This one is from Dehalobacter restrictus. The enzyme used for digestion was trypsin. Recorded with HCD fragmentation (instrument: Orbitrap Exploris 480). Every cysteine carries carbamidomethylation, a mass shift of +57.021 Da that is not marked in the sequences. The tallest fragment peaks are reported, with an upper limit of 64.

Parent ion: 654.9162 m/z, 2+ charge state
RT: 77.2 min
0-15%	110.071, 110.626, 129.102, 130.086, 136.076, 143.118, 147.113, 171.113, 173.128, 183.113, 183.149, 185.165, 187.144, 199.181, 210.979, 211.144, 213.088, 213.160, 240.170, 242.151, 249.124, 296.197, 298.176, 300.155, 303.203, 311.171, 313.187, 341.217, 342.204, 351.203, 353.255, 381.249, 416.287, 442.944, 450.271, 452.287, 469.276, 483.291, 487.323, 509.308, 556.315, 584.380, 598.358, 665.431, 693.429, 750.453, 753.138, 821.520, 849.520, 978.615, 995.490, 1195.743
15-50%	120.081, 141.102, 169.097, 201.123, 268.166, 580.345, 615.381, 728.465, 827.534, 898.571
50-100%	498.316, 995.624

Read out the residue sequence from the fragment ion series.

The 2+ precursor at m/z 654.9162 corresponds to a neutral mass of 1307.818 Da.

From a start of water plus a proton (19.018), the y ions read from the C-terminal end:
y1 147.113: +128.095 = K
y? 303.203: +156.090 = a gap that fits R, or G + V (order open)
y? 416.287: +113.084 = L/I
y? 487.323: +71.036 = A
y? 615.381: +128.058 = Q
y? 728.465: +113.084 = L/I
y? 827.534: +99.069 = V
y? 898.571: +71.037 = A
y? 995.624: +97.053 = P
y? 1195.743: +200.119 = a gap that fits L/I + S, or T + V (order open)
MH+ exceeds the last y ion by 113.08, corresponding to L/I

Together the steps give L[200.119 Da]PAVLQAL[156.090 Da]K, with each open stretch written as its mass. Any L could be I.

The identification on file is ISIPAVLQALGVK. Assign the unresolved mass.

Gap 200.119 -> SI (200.116)
Gap 156.090 -> GV (156.090)
Its calculated mass is 1307.818 Da, and the precursor gives 1307.818.

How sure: confident
Peak assignments: 129.102 -> y1-H2O, 130.086 -> y1-NH3, 141.102 -> int(PA-CO), 143.118 -> int(AV-CO), 147.113 -> y1, 169.097 -> int(PA), 171.113 -> int(AV), 173.128 -> a2, 183.113 -> b2-H2O, 183.149 -> int(IP-CO), 185.165 -> int(VL-CO), 201.123 -> b2, 211.144 -> int(IP), 213.160 -> int(VL), 242.151 -> int(LQ), 268.166 -> int(PAV), 296.197 -> b3-H2O, 298.176 -> int(SIP), 303.203 -> y3, 313.187 -> int(LQA), 341.217 -> int(VLQ), 381.249 -> int(IPAV), 416.287 -> y4, 487.323 -> y5, 498.316 -> y10²⁺, 509.308 -> int(PAVLQ), 580.345 -> int(PAVLQA), 598.358 -> y6-NH3, 615.381 -> y6, 728.465 -> y7, 827.534 -> y8, 898.571 -> y9, 995.624 -> y10, 1195.743 -> y12